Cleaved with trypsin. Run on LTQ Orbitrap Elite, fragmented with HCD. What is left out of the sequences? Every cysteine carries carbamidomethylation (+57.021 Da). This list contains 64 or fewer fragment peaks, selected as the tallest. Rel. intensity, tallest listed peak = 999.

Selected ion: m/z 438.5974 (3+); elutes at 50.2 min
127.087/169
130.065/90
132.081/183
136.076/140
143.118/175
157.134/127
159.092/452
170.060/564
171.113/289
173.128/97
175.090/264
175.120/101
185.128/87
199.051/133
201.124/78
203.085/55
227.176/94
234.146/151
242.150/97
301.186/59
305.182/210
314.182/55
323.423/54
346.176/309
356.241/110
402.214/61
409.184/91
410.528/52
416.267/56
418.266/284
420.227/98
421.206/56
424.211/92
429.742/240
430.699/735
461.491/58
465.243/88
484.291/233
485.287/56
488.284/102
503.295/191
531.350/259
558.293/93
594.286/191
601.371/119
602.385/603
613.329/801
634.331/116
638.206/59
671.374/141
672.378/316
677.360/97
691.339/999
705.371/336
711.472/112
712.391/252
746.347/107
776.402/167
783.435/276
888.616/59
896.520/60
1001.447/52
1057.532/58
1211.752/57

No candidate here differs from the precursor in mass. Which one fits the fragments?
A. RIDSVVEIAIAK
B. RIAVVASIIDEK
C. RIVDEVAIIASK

Answer: C (RIVDEVAIIASK). Matched b and y ions per candidate: 0 for A, 0 for B and 9 for C.

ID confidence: very strong
Ion assignments: 127.087 b2-NH3++ | 201.124 y4-NH3++ | 234.146 y2+ | 305.182 y3+ | 418.266 y4+ | 484.291 b4+ | 531.350 y5+ | 602.385 y6+ | 613.329 b5+ | 783.435 b7+ | 896.520 b8+